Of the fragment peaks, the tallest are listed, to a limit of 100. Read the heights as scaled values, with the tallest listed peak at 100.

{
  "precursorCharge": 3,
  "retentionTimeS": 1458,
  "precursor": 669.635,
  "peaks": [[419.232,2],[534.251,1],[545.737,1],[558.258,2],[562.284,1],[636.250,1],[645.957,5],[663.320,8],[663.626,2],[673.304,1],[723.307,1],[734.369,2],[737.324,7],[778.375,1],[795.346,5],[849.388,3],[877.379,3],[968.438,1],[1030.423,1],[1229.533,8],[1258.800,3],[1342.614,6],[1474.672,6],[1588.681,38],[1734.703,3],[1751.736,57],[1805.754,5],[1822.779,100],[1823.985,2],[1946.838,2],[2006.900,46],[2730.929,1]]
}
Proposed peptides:
1. ALAYDMIDHQDATNVDSK (0.99)
Elemental formula: C84H131N23O32S | Intensity explained: 91% | Cleavages seen: 11 of 17 | Source protein: Thioredoxin domain-containing protein (PDIGIT_LOCUS8999, A0A9W4UGS5) | Cleavage: one end was not made by the enzyme
Marked peaks: y5 (562.284), y6 +T (663.320), y7 +A (734.369), y8 +D (849.388), y11 +DHQ (1229.533), y12 +I (1342.614), y13 2+ +M (737.324), y14 +D (1588.681), y15 +Y (1751.736), y16 +A (1822.779), y17 2+ +L (968.438), y17 3+ (645.957), b4 (419.232), b5 +D (534.251), b7 +MI (778.375), b13 2+ (723.307), y15-NH3 (1734.703), y16-NH3 (1805.754), p-H2O 3+ (663.626), p (2006.900)

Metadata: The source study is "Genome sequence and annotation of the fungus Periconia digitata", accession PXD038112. Taxon: Periconia digitata. Proteomic data were generated to support genome annotation of the fungus Periconia digitata, grown in several liquid media. Mycelium proteins were extracted sequentially with different buffers and analysed by LC-MS/MS. Sample details: strain: Y3 (CNCM I-4278); material: mycelium. Digestion protease: trypsin. Note that the instrument was timsTOF Pro.